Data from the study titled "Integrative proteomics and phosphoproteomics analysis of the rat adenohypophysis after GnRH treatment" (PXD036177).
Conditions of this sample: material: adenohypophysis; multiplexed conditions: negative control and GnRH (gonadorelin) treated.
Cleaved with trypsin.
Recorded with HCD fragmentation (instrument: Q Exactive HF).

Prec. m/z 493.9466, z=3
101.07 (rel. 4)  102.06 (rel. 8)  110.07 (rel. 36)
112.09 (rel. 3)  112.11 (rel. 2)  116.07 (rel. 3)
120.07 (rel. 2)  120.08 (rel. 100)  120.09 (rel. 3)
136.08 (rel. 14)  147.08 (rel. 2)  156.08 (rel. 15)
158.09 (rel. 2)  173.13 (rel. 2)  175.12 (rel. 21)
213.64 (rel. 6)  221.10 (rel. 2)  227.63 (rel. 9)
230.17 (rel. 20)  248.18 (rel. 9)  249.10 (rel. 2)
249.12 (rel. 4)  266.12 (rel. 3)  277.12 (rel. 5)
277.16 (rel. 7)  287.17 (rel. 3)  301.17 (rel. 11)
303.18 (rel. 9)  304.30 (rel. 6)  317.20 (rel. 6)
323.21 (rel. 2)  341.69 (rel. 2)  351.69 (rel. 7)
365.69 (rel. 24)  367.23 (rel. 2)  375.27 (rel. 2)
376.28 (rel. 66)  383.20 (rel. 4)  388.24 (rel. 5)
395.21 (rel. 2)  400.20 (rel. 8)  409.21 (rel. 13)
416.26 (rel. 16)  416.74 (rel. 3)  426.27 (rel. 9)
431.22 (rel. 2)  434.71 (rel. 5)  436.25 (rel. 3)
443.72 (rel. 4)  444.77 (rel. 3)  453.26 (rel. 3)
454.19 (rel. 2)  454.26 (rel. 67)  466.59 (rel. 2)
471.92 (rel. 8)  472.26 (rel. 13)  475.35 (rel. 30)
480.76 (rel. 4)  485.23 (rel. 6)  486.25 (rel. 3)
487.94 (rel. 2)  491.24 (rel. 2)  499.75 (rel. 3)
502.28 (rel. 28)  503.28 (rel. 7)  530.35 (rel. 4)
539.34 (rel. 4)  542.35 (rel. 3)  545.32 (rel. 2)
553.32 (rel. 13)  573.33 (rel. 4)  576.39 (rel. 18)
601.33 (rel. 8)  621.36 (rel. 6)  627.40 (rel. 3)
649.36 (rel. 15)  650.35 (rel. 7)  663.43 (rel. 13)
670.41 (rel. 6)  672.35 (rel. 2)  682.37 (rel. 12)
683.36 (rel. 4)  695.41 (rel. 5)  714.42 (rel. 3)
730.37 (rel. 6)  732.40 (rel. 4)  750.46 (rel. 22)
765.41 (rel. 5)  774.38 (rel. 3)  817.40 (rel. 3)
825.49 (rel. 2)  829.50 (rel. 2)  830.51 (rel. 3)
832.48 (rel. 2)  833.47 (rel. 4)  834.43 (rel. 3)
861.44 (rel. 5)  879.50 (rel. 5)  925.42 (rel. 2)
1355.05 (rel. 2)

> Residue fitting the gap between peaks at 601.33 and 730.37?
A difference of 129.04 is observed; it matches glutamate (E), residue mass 129.04.

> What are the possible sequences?
[TMT6plex]-SHFESSTVK[TMT6plex]
Confidence in the match: near certain, 99%
Runners-up: -

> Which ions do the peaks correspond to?
imm E at 102.06; imm H at 110.07; imm F at 120.08; b2++ at 227.63; whole tag at 230.17; int FE-CO at 249.12; int FE at 277.12; b3++ at 301.17; b1 at 317.20; y4-H2O++ at 323.21; b4++ at 365.69; y1 at 376.28; b5-H2O++ at 400.20; b5++ at 409.21; a2 at 426.27; b2-H2O at 436.25; b6-H2O++ at 443.72; b2 at 454.26; y2 at 475.35; a3 at 573.33; y3 at 576.39; b3 at 601.33; y4 at 663.43; b4 at 730.37; y5 at 750.46; b5 at 817.40; y6 at 879.50
Apparently also in the isolation window: [TMT6plex]-SANFM[Oxidation]EHIQR [z=3] - y1 at 175.12; y2 at 303.18; b2 at 388.24; y3 at 416.26; b3 at 502.28; y4 at 553.32; b6 at 925.42